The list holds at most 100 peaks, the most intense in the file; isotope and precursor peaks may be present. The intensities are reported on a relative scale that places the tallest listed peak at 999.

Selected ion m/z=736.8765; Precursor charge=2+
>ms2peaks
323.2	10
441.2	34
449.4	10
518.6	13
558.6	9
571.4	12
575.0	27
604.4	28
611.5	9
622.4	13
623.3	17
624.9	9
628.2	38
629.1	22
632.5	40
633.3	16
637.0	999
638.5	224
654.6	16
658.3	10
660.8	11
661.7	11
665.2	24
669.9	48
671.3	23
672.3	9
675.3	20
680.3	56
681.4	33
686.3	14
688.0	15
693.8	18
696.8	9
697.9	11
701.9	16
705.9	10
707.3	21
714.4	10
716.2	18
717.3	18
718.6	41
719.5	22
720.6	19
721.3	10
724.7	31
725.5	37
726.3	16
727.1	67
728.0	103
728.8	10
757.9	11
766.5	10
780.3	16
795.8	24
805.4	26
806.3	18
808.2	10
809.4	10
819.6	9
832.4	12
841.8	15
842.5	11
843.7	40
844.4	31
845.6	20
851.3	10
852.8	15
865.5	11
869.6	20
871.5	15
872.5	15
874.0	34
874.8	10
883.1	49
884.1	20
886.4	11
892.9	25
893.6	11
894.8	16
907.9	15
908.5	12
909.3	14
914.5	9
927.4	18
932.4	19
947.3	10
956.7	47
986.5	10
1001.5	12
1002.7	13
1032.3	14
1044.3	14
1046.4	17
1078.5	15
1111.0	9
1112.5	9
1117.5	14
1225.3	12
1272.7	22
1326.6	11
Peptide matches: {"ISPENSQIYFFK": 0.99}
PTMs: none | Molecular formula: C70H101N15O20 | Error: +2.5 ppm | Bonds covered: 5 of 11 | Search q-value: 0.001 | Observed mass: 1471.738 Da
Fragment assignments: 441.2 y3, 604.4 y4, 628.2 b6, 637.0 y10²⁺, 680.3 y11²⁺, 728.0 precursor-H2O²⁺, 869.6 b8, 1272.7 y10

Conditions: The study covers Bathymodiolus thermophilus and Bathymodiolus azoricus. The sample: material: gill tissue. Cleavage enzyme: trypsin. Expect fragment mass errors of up to 0.5 m/z.